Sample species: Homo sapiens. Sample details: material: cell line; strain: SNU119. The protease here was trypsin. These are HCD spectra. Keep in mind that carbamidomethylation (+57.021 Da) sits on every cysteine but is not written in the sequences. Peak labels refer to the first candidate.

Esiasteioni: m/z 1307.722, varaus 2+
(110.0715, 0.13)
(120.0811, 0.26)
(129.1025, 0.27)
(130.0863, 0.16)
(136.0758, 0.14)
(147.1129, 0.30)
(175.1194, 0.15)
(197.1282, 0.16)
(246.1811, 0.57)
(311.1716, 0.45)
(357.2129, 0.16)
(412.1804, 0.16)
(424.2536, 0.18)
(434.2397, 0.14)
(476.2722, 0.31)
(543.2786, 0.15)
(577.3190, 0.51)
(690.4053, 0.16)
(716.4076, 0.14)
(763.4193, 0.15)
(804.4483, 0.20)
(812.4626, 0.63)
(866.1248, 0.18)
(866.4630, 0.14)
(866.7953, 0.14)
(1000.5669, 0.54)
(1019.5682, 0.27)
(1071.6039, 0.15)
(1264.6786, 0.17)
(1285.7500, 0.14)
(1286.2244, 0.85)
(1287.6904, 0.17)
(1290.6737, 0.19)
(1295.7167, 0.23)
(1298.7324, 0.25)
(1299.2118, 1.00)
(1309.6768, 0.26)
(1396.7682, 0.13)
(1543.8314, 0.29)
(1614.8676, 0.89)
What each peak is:
147.1129 → y1 +K
246.1811 → y2 +V
476.2722 → y4 +TE
577.3190 → y5 +T
690.4053 → y6 +I
804.4483 → y7 +N
1000.5669 → y9 +PV
1071.6039 → y10 +A
543.2786 → b5
812.4626 → b7 +LR
1295.7167 → b12
1396.7682 → b13 +T
1543.8314 → b14 +F
1614.8676 → b15 +A
1019.5682 → b19^2
129.1025 → y1-H2O
130.0863 → y1-NH3
357.2129 → y3-H2O
412.1804 → b4-H2O
763.4193 → b14-H2O^2
1299.2118 → parent-NH3^2
197.1282 → internal-PV
311.1716 → internal-PVN
424.2536 → internal-PVNI
120.0811 → Imm-F
Call: (+43.01)-VETGILRPGMVVTFAPVNITTEVK
Probability correct: 99%
Not ruled out: none in contention
Molecular formula: C117H196N30O35S; Matched intensity: 72%; Cleavages seen: 12 of 23; Stretches of unproven order: V1-I5, L6-R7, P8-V12, P16-V17, T21-E22